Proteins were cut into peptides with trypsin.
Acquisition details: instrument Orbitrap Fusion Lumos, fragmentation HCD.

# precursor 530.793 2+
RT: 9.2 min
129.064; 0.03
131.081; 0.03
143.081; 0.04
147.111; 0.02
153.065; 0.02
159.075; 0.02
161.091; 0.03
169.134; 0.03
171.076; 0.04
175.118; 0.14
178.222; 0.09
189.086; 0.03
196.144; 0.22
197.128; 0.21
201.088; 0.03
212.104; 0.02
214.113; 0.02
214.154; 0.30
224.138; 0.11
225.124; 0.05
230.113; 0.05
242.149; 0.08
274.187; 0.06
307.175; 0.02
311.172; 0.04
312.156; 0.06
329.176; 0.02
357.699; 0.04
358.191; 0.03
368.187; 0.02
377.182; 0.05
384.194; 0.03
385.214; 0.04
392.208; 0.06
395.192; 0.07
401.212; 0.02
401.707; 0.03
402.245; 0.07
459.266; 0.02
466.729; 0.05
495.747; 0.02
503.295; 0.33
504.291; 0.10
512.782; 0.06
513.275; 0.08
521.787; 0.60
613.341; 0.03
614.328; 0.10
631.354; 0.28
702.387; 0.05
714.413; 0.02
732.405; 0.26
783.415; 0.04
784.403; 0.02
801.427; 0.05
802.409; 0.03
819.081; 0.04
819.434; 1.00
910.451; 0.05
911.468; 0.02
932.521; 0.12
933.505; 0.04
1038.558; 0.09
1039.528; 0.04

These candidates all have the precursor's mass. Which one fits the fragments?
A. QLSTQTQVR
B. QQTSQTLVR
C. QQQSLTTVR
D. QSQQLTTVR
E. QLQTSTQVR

(A)
Matched fragment ions of the b and y series: 10 for A, 3 for B, 3 for C, 3 for D and 7 for E.

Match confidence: 0.99
Fragment annotation: {"int(ST-CO)": 161.091, "int(ST-H2O)": 171.076, "y1": 175.118, "int(ST)": 189.086, "int(TQ-H2O)": 212.104, "a2": 214.154, "b2-H2O": 224.138, "b2-NH3": 225.124, "int(TQ)": 230.113, "b2": 242.149, "y2": 274.187, "y5-H2O++": 307.175, "b3-H2O": 311.172, "b3-NH3": 312.156, "b3": 329.176, "y6-H2O++": 357.699, "y6-NH3++": 358.191, "y3-NH3": 385.214, "y7-H2O++": 401.212, "y7-NH3++": 401.707, "y3": 402.245, "y4": 503.295, "prec-H2O++": 521.787, "y5-H2O": 613.341, "y5-NH3": 614.328, "y5": 631.354, "y6": 732.405, "y7-H2O": 801.427, "y7-NH3": 802.409, "y7": 819.434, "y8": 932.521}